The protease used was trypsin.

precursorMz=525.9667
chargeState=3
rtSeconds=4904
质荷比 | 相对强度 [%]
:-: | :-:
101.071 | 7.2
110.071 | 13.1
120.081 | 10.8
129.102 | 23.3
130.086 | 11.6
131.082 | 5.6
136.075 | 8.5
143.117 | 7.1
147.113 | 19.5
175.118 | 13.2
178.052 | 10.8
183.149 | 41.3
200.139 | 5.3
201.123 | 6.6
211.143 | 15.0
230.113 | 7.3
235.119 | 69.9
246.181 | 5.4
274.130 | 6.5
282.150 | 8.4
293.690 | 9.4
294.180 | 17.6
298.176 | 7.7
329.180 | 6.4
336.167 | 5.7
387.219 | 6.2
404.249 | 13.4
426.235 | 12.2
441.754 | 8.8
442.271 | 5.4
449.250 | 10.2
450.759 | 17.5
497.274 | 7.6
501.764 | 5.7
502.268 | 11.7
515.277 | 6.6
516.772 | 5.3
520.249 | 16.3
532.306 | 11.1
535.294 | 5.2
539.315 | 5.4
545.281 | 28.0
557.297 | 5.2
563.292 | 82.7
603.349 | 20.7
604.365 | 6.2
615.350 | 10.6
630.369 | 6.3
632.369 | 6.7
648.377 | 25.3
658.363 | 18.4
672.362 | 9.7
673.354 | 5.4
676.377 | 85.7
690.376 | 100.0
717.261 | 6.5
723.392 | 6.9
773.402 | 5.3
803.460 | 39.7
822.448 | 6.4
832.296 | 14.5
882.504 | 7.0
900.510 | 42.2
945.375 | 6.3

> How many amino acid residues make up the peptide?
The peptide is 15 residues long.

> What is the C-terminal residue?
K, that is, lysine.

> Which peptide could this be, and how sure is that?
HPTLNLPLSAQGTVK
Chance of being right: 99%

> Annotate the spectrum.
* 147.113 = y1
* 246.181 = y2
* 404.249 = y4
* 532.306 = y5
* 603.349 = y6
* 690.376 = y7
* 803.460 = y8
* 900.510 = y9
* 450.759 = y9++
* 235.119 = b2
* 336.167 = b3
* 449.250 = b4
* 563.292 = b5
* 282.150 = b5++
* 676.377 = b6
* 387.219 = b7++
* 129.102 = y1-H2O
* 130.086 = y1-NH3
* 515.277 = y5-NH3
* 672.362 = y7-H2O
* 673.354 = y7-NH3
* 882.504 = y9-H2O
* 441.754 = y9-H2O++
* 545.281 = b5-H2O
* 658.363 = b6-H2O
* 535.294 = a5
* 648.377 = a6
* 183.149 = LP-CO internal
* 201.123 = LS internal
* 211.143 = LP internal
* 298.176 = PLS internal
* 329.180 = TLN internal
* 426.235 = PTLN internal
* 497.274 = PLSAQ internal
* 539.315 = PTLNL internal
* 101.071 = immonium Q
* 110.071 = immonium H

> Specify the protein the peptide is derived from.
Tapasin-related protein (Tapbpl, Q8VD31), residues 177 to 191.

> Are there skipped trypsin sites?
The peptide contains none.

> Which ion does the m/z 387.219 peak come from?
You are looking at b7++ at m/z 387.219, which corresponds to the first 7 residues (HPTLNLP), charge 2+.